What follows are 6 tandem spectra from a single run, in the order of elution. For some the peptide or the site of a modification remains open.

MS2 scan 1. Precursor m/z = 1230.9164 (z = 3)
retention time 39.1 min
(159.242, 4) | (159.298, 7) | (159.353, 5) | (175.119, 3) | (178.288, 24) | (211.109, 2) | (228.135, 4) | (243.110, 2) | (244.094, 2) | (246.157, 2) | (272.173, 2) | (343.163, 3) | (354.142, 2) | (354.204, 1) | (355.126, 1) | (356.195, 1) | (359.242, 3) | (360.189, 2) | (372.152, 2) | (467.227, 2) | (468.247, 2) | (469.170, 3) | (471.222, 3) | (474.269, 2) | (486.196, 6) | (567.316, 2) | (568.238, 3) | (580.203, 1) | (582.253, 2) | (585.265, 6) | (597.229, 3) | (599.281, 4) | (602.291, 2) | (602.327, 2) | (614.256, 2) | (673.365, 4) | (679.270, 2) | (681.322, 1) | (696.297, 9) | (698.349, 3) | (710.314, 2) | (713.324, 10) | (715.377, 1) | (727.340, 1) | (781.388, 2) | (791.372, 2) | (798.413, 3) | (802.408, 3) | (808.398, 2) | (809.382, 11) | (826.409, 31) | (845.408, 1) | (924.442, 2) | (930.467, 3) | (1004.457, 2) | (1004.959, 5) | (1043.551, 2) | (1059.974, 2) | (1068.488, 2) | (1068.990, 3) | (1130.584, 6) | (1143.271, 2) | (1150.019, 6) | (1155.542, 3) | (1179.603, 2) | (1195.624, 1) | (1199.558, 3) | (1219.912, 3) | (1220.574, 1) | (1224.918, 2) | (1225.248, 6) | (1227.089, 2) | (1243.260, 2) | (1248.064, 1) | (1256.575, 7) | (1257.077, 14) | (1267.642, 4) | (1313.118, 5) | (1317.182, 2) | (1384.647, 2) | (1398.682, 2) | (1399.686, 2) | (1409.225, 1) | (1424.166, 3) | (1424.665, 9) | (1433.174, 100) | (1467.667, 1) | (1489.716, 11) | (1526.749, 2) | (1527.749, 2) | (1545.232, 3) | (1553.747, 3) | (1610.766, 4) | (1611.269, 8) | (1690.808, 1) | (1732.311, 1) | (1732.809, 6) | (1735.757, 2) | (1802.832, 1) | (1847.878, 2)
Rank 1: VQDQNQIPE[+14.0157]LNVYQC[+57.0215]GTYQMHSLQEAQDIAR (0.90)
PTMs: methylation on E9 and carbamidomethylation on C15
Elemental formula: C156H244N46O54S2
Calculated mass: 3689.7202 Da
Precursor mass error: +1.9 ppm
Protein's organism: Escherichia coli
Fragment annotation: 175.119 is y1; 211.109 is b2-NH3; 228.135 is b2; 243.110 is int(QN); 244.094 is int(QD); 246.157 is y2; 343.163 is b3; 354.204 is int(IPE[+14.0157]); 356.195 is int(NQI); 359.242 is y3; 372.152 is int(QDQ); 468.247 is int(PE[+14.0157]LN); 471.222 is b4; 474.269 is y4; 486.196 is int(QDQN); 567.316 is int(PE[+14.0157]LNV); 568.238 is b5-NH3; 585.265 is b5; 602.327 is y5; 673.365 is y6; 696.297 is b6-NH3; 713.324 is b6; 798.413 is a7; 802.408 is y7; 808.398 is b7-H2O; 809.382 is b7-NH3; 826.409 is b7; 845.408 is y14^2; 924.442 is y16^2; 930.467 is y8; 1004.457 is y17^2; 1004.959 is y17^2 13C; 1043.551 is y9; 1059.974 is y18-NH3^2; 1068.488 is y18^2; 1068.990 is y18^2 13C; 1130.584 is y10; 1150.019 is y19^2; 1179.603 is b10; 1199.558 is y20^2; 1224.918 is parent-H2O^3; 1225.248 is parent-NH3^3; 1248.064 is y21-NH3^2; 1256.575 is y21^2; 1257.077 is y21^2 13C; 1267.642 is y11; 1313.118 is y22^2; 1384.647 is y23^2; 1398.682 is y12; 1399.686 is y12 13C; 1424.166 is y24-H2O^2; 1424.665 is y24-NH3^2; 1433.174 is y24^2; 1489.716 is y25^2; 1526.749 is y13; 1527.749 is y13 13C; 1553.747 is y26^2; 1610.766 is y27^2; 1611.269 is y27^2 13C; 1732.311 is y29^2; 1847.878 is y16

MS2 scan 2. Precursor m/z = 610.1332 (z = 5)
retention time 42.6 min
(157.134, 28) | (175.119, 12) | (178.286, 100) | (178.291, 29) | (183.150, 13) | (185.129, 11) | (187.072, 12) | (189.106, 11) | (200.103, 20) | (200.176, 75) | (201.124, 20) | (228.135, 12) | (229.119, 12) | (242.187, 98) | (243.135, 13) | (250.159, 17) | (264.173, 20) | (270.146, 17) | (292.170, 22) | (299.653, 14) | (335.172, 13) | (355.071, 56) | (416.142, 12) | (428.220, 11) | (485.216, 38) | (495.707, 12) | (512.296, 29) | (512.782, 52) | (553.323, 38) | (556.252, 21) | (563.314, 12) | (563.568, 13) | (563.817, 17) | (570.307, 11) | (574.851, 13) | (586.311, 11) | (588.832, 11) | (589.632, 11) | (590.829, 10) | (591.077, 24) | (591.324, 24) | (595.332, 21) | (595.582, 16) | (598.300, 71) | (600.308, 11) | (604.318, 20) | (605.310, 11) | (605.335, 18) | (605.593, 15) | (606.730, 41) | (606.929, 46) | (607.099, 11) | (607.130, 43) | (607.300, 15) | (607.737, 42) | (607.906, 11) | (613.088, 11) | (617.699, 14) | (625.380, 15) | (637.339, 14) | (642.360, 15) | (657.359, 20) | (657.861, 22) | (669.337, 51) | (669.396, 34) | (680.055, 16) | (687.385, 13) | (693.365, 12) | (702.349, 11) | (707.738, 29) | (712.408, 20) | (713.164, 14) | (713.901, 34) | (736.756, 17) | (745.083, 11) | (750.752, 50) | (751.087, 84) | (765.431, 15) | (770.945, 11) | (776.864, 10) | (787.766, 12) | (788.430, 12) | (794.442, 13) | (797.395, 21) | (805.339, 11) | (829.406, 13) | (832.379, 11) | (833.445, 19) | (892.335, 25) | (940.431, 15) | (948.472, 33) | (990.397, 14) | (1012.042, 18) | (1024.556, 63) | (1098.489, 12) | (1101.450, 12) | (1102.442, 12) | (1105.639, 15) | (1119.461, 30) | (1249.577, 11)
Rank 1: unidentified

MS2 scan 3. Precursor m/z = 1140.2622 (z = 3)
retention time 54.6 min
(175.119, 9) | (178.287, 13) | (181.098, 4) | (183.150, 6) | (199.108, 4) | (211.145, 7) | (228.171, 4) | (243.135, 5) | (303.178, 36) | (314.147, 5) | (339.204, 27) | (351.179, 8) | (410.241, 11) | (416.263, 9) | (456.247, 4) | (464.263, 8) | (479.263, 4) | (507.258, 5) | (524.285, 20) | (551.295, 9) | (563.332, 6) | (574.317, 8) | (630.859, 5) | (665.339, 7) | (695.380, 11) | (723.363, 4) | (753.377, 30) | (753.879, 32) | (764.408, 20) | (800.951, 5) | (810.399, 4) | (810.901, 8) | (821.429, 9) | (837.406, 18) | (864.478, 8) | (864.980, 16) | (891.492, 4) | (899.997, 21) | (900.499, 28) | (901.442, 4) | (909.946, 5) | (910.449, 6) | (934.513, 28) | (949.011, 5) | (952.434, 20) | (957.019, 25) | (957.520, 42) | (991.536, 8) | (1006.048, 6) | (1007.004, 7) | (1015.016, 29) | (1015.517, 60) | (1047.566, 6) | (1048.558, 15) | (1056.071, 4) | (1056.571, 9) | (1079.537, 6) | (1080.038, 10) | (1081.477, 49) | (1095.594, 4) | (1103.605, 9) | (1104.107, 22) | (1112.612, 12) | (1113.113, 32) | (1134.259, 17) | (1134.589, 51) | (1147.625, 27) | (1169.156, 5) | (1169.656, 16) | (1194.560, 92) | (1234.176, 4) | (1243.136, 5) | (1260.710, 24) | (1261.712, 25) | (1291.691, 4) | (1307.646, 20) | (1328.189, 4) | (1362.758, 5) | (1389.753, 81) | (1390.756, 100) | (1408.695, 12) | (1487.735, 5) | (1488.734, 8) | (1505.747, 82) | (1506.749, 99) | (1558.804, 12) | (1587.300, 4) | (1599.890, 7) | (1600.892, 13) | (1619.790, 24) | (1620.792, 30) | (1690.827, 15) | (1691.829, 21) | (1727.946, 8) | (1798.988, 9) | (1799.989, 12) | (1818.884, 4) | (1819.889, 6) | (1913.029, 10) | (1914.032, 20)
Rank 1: NVHLSGGVGIGGVLEPLQANPTIIEDNC[+57.0215]FIGAR at M+1 (0.90)
PTMs: carbamidomethylation on C28
Elemental formula: C149H241N43O47S
Calculated mass: 3416.7511 Da
Protein's organism: Escherichia coli
Fragment annotation: 175.119 is y1; 181.098 is int(PT-H2O); 183.150 is int(PL-CO); 199.108 is int(PT); 211.145 is int(PL); 243.135 is int(LE); 303.178 is y3; 314.147 is int(QAN); 339.204 is int(PLQ); 351.179 is b3; 410.241 is int(PLQA); 416.263 is y4; 464.263 is b4; 524.285 is int(PLQAN); 551.295 is b5; 563.332 is y5; 574.317 is b13^2; 630.859 is b14^2; 665.339 is b7; 695.380 is b15^2; 723.363 is y6; 753.377 is y13^2; 753.879 is y13^2 13C; 764.408 is b8; 810.399 is y14^2; 810.901 is y14^2 13C; 821.429 is b9; 837.406 is y7; 864.478 is b18^2; 864.980 is b18^2 13C; 891.492 is b19-NH3^2; 899.997 is b19^2; 900.499 is b19^2 13C; 901.442 is y16-NH3^2; 909.946 is y16^2; 910.449 is y16^2 13C; 934.513 is b10; 952.434 is y8; 957.019 is b20^2; 957.520 is b20^2 13C; 991.536 is b11; 1015.016 is y18^2; 1015.517 is y18^2 13C; 1047.566 is b22-NH3^2; 1048.558 is b12; 1056.071 is b22^2; 1056.571 is b22^2 13C; 1079.537 is y19^2; 1080.038 is y19^2 13C; 1081.477 is y9; 1103.605 is b23-H2O^2; 1104.107 is b23-NH3^2; 1112.612 is b23^2; 1113.113 is b23^2 13C; 1134.259 is parent-NH3^3; 1134.589 is parent-NH3^3 13C; 1147.625 is b13; 1169.156 is b24^2; 1169.656 is b24^2 13C; 1194.560 is y10; 1260.710 is b14; 1261.712 is b14 13C; 1307.646 is y11; 1389.753 is b15; 1390.756 is b15 13C; 1408.695 is y12; 1487.735 is y13-H2O; 1488.734 is y13-H2O 13C; 1505.747 is y13; 1506.749 is y13 13C; 1599.890 is b17; 1600.892 is b17 13C; 1619.790 is y14; 1620.792 is y14 13C; 1690.827 is y15; 1691.829 is y15 13C; 1727.946 is b18; 1798.988 is b19; 1799.989 is b19 13C; 1818.884 is y16; 1819.889 is y16 13C; 1913.029 is b20; 1914.032 is b20 13C

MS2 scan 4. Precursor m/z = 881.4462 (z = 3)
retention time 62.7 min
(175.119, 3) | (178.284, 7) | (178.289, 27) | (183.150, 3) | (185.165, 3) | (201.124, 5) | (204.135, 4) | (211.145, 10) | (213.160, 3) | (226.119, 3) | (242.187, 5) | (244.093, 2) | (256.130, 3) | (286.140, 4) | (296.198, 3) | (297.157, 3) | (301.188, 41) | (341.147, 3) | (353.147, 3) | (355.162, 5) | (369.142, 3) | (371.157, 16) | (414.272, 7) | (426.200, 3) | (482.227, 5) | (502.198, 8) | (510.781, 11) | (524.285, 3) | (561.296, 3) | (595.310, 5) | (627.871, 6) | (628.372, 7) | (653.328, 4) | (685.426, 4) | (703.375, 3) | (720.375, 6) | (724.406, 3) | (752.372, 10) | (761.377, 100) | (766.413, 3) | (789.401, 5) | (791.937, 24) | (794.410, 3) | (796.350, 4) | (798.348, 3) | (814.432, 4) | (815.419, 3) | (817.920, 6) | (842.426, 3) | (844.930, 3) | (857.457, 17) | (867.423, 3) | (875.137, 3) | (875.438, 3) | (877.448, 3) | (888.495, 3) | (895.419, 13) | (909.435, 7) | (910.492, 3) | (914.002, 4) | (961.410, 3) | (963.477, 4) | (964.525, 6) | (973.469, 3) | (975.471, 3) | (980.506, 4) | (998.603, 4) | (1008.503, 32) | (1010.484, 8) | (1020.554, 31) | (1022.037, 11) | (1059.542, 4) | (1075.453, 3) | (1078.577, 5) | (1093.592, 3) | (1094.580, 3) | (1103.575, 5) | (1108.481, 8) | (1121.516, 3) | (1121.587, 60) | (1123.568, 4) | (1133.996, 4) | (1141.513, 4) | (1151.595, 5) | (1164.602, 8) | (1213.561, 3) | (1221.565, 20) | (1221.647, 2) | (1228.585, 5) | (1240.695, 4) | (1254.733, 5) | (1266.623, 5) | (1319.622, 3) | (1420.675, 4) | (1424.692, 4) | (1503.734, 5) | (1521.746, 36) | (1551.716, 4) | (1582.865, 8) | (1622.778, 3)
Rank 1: IVDAQGN[-17.0265]DVLIPGTDMPAQYFLPGK (0.55) / IVDAQ[-17.0265]GNDVLIPGTDMPAQYFLPGK (0.15)
Positional isomers that this scan does not fully resolve.
Fragment annotation, taking the likeliest candidate: 183.150 is int(IP-CO); 185.165 is a2; 204.135 is y2; 211.145 is int(IP); 213.160 is b2; 256.130 is int(PGT); 286.140 is int(VDA); 297.157 is int(PAQ); 301.188 is y3; 369.142 is int(GN[-17.0265]DV); 371.157 is int(PGTD); 414.272 is y4; 502.198 is int(PGTDM); 510.781 is y9^2; 720.375 is int(PAQYFL); 724.406 is y6; 752.372 is y14-H2O^2; 761.377 is y14^2; 796.350 is b8; 817.920 is y15^2; 867.423 is a9; 875.438 is parent-H2O^3; 895.419 is b9; 980.506 is a10; 1008.503 is b10; 1020.554 is y9; 1093.592 is a11; 1103.575 is b11-H2O; 1121.587 is b11; 1151.595 is y10; 1266.623 is y11; 1424.692 is y13; 1503.734 is y14-H2O; 1521.746 is y14; 1622.778 is b16

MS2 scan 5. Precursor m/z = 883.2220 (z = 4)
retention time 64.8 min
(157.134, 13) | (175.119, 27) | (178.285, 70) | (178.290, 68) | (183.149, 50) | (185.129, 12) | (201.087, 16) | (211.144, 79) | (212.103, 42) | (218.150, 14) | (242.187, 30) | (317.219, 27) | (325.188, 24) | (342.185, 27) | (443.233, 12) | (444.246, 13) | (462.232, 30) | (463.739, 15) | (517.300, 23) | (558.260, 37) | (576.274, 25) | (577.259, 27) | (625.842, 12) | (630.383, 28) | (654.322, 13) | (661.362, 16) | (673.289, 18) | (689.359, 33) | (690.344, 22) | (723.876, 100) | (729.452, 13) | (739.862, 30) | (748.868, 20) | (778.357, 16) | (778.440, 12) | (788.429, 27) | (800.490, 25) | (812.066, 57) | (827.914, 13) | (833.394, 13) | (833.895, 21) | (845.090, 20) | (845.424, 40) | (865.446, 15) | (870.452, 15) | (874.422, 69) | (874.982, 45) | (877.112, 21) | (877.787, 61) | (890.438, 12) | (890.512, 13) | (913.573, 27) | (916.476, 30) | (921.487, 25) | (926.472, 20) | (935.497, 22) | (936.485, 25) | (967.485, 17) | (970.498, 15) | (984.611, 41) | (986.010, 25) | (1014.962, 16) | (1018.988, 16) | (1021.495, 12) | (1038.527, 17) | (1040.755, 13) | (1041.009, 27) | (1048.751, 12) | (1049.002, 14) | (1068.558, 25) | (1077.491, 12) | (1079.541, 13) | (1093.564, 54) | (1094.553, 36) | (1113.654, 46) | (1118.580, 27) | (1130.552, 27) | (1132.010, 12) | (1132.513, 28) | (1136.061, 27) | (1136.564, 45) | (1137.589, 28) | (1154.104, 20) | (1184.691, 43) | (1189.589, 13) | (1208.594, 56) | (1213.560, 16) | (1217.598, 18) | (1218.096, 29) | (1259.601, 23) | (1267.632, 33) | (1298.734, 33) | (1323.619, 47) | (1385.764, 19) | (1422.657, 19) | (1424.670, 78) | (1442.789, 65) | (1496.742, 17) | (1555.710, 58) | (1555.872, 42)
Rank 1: VLKAKGMNTAVGDEGGYAPNLGSNAEALAVIAEAVK at M+1 (0.85)
PTMs: none
Elemental formula: C153H254N42O51S
Calculated mass: 3527.8294 Da
Protein's organism: Escherichia coli
Fragment annotation: 317.219 is y3; 517.300 is y5; 630.383 is y6; 729.452 is y7; 778.440 is y16^2; 800.490 is y8; 874.982 is y18-H2O^2; 913.573 is y9; 984.611 is y10; 1113.654 is b11; 1184.691 is y12; 1208.594 is b25^2; 1298.734 is y13; 1385.764 is y14; 1442.789 is y15; 1555.872 is y16

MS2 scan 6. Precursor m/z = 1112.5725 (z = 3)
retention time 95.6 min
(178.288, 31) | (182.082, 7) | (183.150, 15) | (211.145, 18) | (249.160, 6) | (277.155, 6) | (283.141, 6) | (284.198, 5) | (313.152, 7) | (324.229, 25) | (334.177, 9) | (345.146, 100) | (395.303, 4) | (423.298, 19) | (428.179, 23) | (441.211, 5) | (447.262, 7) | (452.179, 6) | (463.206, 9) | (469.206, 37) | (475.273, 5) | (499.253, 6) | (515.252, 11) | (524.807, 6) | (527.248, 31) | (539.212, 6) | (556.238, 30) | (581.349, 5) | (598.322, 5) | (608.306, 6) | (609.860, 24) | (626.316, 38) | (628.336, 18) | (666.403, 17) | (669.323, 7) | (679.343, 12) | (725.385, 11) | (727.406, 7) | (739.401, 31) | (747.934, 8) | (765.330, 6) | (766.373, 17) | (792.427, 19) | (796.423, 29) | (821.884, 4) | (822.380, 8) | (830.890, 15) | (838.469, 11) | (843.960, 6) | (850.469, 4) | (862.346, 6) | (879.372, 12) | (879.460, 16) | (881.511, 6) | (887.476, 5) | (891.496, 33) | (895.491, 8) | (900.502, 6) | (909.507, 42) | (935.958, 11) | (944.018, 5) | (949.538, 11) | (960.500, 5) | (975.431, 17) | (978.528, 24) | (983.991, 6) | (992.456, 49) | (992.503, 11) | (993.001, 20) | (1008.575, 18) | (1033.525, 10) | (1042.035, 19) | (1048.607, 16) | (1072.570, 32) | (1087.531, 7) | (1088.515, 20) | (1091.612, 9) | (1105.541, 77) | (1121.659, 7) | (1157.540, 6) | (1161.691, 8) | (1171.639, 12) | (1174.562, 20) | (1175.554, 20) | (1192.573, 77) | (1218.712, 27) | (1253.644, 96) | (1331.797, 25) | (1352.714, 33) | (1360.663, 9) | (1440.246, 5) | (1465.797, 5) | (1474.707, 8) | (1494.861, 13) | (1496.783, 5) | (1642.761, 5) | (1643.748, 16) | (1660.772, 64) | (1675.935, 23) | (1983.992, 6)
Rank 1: ALMM[+15.9949]STNNILSPANGEPIIVPSQDVVLGLYY (0.55) / ALM[+15.9949]MSTNNILSPANGEPIIVPSQDVVLGLYY (0.45)
Positional isomers that this scan does not fully resolve.
Protein's organism: Escherichia coli
Fragment annotation, taking the likeliest candidate: 182.082 is y1; 183.150 is int(PI-CO); 211.145 is int(PI); 249.160 is int(LY-CO); 277.155 is int(LY); 283.141 is int(PAN); 284.198 is int(LGL); 313.152 is int(PSQ); 324.229 is int(PII); 334.177 is int(GLY); 345.146 is y2; 423.298 is int(PIIV); 428.179 is int(PSQD); 447.262 is int(LGLY); 463.206 is b4; 469.206 is int(PANGE); 515.252 is y4; 527.248 is int(PSQDV); 626.316 is int(PSQDVV); 628.336 is y5; 727.406 is y6; 765.330 is b7; 862.346 is b8-NH3; 879.372 is b8; 975.431 is b9-NH3; 992.456 is b9; 1087.531 is b10-H2O; 1088.515 is b10-NH3; 1105.541 is b10; 1174.562 is b11-H2O; 1175.554 is b11-NH3; 1192.573 is b11; 1253.644 is y11; 1352.714 is y12; 1360.663 is b13; 1465.797 is y13; 1474.707 is b14; 1642.761 is b16-H2O; 1643.748 is b16-NH3; 1660.772 is b16; 1675.935 is y15; 1983.992 is b19

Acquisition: Species of origin: Escherichia coli. Experimental condition: fraction: peptide SEC fraction 6. Protease used: trypsin. Measured on Orbitrap Fusion Lumos (HCD).